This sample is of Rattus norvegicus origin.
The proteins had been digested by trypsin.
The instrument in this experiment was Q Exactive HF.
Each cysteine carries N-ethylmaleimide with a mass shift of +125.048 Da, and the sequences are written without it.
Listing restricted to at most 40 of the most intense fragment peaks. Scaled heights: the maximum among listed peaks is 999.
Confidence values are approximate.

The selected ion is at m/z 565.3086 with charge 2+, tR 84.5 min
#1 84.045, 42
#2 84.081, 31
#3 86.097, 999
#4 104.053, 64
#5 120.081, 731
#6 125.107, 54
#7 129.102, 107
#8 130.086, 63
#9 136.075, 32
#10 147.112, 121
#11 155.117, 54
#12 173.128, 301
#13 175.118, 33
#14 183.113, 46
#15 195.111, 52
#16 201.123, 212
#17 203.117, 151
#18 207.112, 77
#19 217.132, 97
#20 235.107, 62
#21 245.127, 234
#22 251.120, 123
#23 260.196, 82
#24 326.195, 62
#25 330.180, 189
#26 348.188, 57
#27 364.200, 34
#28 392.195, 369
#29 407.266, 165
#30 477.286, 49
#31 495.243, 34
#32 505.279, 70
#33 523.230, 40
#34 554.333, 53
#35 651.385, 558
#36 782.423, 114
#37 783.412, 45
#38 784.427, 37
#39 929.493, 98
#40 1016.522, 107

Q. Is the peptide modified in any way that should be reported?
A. No modification to report.

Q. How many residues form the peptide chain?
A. 9 residues long.

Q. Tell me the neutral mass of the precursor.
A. 1128.603 Da, which is the difference m/z − 1.00728 multiplied by 2.

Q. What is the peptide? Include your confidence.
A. LSFMPFFLK [almost certain]

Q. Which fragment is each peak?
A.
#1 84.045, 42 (unassigned)
#2 84.081, 31 (imm(K-NH3))
#3 86.097, 999 (imm(L/I))
#4 104.053, 64 (imm(M))
#5 120.081, 731 (imm(F))
#6 125.107, 54 (unassigned)
#7 129.102, 107 (y1-H2O)
#8 130.086, 63 (y1-NH3)
#9 136.075, 32 (unassigned)
#10 147.112, 121 (y1)
#11 155.117, 54 (unassigned)
#12 173.128, 301 (a2)
#13 175.118, 33 (unassigned)
#14 183.113, 46 (b2-H2O)
#15 195.111, 52 (unassigned)
#16 201.123, 212 (b2)
#17 203.117, 151 (unassigned)
#18 207.112, 77 (internal-SF-CO)
#19 217.132, 97 (internal-PF-CO)
#20 235.107, 62 (internal-SF)
#21 245.127, 234 (internal-PF)
#22 251.120, 123 (unassigned)
#23 260.196, 82 (y2)
#24 326.195, 62 (y5²⁺)
#25 330.180, 189 (b3-H2O)
#26 348.188, 57 (b3)
#27 364.200, 34 (unassigned)
#28 392.195, 369 (internal-PFF)
#29 407.266, 165 (y3)
#30 477.286, 49 (unassigned)
#31 495.243, 34 (unassigned)
#32 505.279, 70 (internal-PFFL)
#33 523.230, 40 (unassigned)
#34 554.333, 53 (y4)
#35 651.385, 558 (y5)
#36 782.423, 114 (y6)
#37 783.412, 45 (unassigned)
#38 784.427, 37 (unassigned)
#39 929.493, 98 (y7)
#40 1016.522, 107 (y8)

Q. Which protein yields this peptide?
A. Dihydrolipoamide acetyltransferase component of pyruvate dehydrogenase complex (Dbt, F7EMY8), residues 305 to 313.

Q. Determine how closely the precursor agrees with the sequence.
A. The calculated m/z comes out at 565.3094, for an error of -1.4 ppm.